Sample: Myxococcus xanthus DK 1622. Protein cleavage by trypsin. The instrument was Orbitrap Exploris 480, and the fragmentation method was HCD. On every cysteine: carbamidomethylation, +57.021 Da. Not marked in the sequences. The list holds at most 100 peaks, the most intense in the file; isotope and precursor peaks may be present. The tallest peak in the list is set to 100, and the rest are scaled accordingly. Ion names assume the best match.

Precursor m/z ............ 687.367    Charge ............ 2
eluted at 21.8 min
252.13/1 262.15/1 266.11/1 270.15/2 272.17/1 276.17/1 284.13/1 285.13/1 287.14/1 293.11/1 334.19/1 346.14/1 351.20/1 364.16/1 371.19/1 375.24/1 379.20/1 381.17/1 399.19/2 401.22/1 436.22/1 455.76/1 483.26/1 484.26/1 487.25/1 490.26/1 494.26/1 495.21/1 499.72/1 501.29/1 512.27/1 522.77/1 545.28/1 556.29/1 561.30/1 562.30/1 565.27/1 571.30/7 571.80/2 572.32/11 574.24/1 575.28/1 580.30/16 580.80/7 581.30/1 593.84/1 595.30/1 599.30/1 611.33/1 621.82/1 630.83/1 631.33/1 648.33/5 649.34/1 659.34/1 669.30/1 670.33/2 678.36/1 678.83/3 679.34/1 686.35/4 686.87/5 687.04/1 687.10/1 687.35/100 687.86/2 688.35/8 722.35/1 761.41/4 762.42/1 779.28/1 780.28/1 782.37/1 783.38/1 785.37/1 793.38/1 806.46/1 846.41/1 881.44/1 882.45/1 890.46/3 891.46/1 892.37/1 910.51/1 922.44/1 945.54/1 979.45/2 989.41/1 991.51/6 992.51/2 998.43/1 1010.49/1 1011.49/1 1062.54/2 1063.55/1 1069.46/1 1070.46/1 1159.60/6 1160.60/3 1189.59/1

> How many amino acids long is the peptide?
It has 13 residues.

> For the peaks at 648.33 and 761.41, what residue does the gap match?
The distance between the peaks is 113.08, which fits the residue mass of leucine or isoleucine (L/I), 113.08.

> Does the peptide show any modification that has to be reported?
No modifications to list.

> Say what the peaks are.
252.13 (internal TPA-H2O) | 270.15 (internal TPA) | 276.17 (y2) | 371.19 (internal TPAT) | 375.24 (y3) | 399.19 (internal PATE) | 487.25 (y9-H2O^2) | 490.26 (y4) | 512.27 (internal PATEL) | 522.77 (y10-H2O^2) | 561.30 (y5) | 562.30 (y5+i) | 571.30 (y11-H2O^2) | 571.80 (y11-H2O^2+i) | 580.30 (y11^2) | 580.80 (y11^2+i) | 581.30 (y11^2+2i) | 599.30 (internal PATELS) | 621.82 (y12-H2O^2) | 630.83 (y12^2) | 631.33 (y12^2+i) | 648.33 (y6) | 649.34 (y6+i) | 678.36 (prec-H2O^2) | 761.41 (y7) | 762.42 (y7+i) | 890.46 (y8) | 891.46 (y8+i) | 991.51 (y9) | 992.51 (y9+i) | 1062.54 (y10) | 1063.55 (y10+i) | 1159.60 (y11) | 1160.60 (y11+i)

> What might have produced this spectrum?
ITPATELSADVTR (near certain)